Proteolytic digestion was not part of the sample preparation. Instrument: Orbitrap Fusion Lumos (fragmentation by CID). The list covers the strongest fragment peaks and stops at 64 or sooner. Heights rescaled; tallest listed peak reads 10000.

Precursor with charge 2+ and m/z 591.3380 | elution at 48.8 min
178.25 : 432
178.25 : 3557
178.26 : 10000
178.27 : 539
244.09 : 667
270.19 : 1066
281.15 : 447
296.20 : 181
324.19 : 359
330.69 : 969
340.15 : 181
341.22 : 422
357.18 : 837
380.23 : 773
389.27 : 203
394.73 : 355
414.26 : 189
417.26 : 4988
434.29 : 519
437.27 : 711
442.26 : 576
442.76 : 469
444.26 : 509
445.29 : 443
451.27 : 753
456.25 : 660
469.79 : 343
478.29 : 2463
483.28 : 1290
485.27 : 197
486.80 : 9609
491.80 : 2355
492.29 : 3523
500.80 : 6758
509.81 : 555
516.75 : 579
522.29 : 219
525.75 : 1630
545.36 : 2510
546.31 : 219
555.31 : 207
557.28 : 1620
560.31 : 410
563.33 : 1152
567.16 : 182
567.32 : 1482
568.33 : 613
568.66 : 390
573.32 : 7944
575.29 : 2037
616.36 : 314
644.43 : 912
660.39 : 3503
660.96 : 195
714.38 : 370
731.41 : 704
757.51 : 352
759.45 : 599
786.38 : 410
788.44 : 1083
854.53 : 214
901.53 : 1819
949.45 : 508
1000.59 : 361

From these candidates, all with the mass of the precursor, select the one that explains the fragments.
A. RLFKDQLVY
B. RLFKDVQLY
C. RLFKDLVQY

A, i.e. RLFKDQLVY. Number of matched b and y ions: 13 for A, 11 for B and 8 for C.

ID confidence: 99%
Peaks accounted for: [(270.19, "b2"), (281.15, "y2"), (330.69, "b5++"), (341.22, "int. QLV"), (357.18, "int. DQL"), (389.27, "a3"), (394.73, "b6++"), (417.26, "b3"), (442.26, "b7-H2O++"), (442.76, "b7-NH3++"), (451.27, "b7++"), (456.25, "int. DQLV"), (485.27, "int. KDQL"), (491.80, "b8-H2O++"), (492.29, "b8-NH3++"), (500.80, "b8++"), (522.29, "y4"), (545.36, "b4"), (660.39, "b5"), (788.44, "b6"), (901.53, "b7"), (1000.59, "b8")]